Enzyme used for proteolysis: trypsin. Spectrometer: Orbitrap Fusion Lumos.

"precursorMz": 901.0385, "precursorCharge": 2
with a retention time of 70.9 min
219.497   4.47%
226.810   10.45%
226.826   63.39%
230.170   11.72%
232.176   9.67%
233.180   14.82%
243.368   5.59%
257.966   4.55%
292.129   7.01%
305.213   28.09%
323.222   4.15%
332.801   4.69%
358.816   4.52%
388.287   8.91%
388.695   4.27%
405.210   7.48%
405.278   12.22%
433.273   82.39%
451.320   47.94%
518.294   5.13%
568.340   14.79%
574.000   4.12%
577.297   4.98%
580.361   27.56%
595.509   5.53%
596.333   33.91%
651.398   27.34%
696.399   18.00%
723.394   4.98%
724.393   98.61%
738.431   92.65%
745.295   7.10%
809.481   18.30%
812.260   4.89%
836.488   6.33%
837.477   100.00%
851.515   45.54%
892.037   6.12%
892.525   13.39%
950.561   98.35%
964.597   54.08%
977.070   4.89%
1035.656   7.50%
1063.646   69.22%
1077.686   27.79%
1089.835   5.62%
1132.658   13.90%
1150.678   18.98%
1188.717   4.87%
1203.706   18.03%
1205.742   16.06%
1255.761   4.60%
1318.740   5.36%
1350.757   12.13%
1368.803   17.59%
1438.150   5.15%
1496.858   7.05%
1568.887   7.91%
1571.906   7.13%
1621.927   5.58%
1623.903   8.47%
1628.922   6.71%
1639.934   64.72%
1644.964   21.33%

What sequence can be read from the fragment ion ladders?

At charge 2+, a precursor m/z of 901.0385 gives a neutral mass of 1800.062 Da.

y ladder, starting at 19.018 for water plus a proton, read from the C-terminus:
y1 451.320: +432.302 = K(+304.21)
y2 580.361: +129.041 = E
y3 651.398: +71.037 = A
y4 738.431: +87.033 = S
y5 851.515: +113.084 = L/I
y6 964.597: +113.082 = L/I
y7 1077.686: +113.089 = L/I
y8 1205.742: +128.056 = Q
y9 1368.803: +163.061 = Y
From: last y ion; to: whole peptide (MH+); difference: 432.27 = Q with the terminal +304.21

b series from the N-terminal end, starting value H+ (1.007):
b1 433.273: +432.266 = Q with the terminal +304.21
b2 596.333: +163.060 = Y
b3 724.393: +128.060 = Q
b4 837.477: +113.084 = L/I
b5 950.561: +113.084 = L/I
b6 1063.646: +113.085 = L/I
b7 1150.678: +87.032 = S
b9 1350.757: +200.079 = a mass that would fit A + E
Delta (MH+ - H2O - last b): 432.30 = K(+304.21)

We match the spectrum to [+304.2071]-QYQILISAEK[+304.2071], calculated mass 1800.064 Da. The ladders do not distinguish L from I.

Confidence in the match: confident, 99%
Assigned peaks: 451.320: y1; 580.361: y2; 651.398: y3; 738.431: y4; 851.515: y5; 964.597: y6; 1077.686: y7; 1205.742: y8; 1368.803: y9; 433.273: b1; 596.333: b2; 724.393: b3; 837.477: b4; 950.561: b5; 1063.646: b6; 1150.678: b7; 1350.757: b9; 1188.717: y8-17; 1132.658: b7-18; 1203.706: b8-18; 405.278: a1; 568.340: a2; 696.399: a3; 809.481: a4; 1035.656: a6; 892.037: parent-18(2+); 892.525: parent-17(2+); 292.129: internal-YQ; 405.210: internal-YQI; 518.294: internal-YQIL; 305.213: cleaved tag